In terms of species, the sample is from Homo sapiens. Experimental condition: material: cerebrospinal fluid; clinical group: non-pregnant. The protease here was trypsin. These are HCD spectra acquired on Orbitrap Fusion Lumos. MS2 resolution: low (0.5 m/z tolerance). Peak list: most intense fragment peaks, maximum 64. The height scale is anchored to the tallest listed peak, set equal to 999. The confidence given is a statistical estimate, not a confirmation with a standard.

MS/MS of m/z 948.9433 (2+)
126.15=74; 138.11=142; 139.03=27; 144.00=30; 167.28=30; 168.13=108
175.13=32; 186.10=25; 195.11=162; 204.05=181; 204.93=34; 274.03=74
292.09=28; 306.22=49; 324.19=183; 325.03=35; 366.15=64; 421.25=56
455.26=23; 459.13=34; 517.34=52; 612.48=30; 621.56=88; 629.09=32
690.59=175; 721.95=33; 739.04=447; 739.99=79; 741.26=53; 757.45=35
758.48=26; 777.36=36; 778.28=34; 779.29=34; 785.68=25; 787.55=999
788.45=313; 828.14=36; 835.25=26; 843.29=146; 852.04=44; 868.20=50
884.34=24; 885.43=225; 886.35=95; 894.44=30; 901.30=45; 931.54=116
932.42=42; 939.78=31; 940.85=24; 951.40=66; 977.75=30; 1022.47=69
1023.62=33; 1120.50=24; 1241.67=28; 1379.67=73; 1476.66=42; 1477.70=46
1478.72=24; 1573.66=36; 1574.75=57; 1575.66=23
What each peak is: y1 175.13, y7 757.45, y8 894.44, y9 951.40, y10 1022.47, y13 1379.67, y13^2 690.59, y14 1476.66, y14^2 739.04, y15^2 787.55, y16^2 852.04, b2 195.11, b3 324.19, b4 421.25, b3-18 306.22, y10 iso1 1023.62, y14 iso1 1477.70
Proposed peptide: GHQ(deam)PPPEMAGHSLASSHR
Confidence: very strong
Intensity explained: 47%
Backbone bonds with an ion: 9 of 17
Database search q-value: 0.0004
Protein match: Calsyntenin-3 (CLSTN3, Q9BQT9)
Location: 823-840
Residues the ladder does not order: G1-H2, P6-M8, S12-H17